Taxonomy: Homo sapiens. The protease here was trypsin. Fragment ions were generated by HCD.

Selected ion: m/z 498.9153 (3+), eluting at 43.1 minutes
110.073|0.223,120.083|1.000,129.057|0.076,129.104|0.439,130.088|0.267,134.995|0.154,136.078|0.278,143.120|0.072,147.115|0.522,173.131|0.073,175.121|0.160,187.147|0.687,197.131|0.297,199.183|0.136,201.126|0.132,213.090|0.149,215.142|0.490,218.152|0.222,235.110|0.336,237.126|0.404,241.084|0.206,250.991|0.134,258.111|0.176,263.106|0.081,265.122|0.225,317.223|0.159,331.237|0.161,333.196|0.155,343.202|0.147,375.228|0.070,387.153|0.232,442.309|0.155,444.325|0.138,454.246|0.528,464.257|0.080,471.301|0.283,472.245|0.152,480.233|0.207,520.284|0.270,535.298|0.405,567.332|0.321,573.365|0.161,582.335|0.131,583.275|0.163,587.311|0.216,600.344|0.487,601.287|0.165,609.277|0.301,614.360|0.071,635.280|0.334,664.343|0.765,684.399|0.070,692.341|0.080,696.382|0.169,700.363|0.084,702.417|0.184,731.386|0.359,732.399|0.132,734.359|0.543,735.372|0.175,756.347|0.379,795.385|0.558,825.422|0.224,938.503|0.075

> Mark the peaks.
y1 147.115, y3 317.223, y4 464.257, y5 535.298, y6 664.343, y7 795.385, b2 215.142, b3 343.202, b4 472.245, b5 601.287, b6 700.363, y1-18 129.104, y1-17 130.088, y5-64 471.301, y6-64 600.344, y7-64 731.386, b2-18 197.131, b5-18 583.275, a2 187.147, QEE internal 387.153

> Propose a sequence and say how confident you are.
TLQEEVMEAM(+15.99)GIK
Est. probability: 99%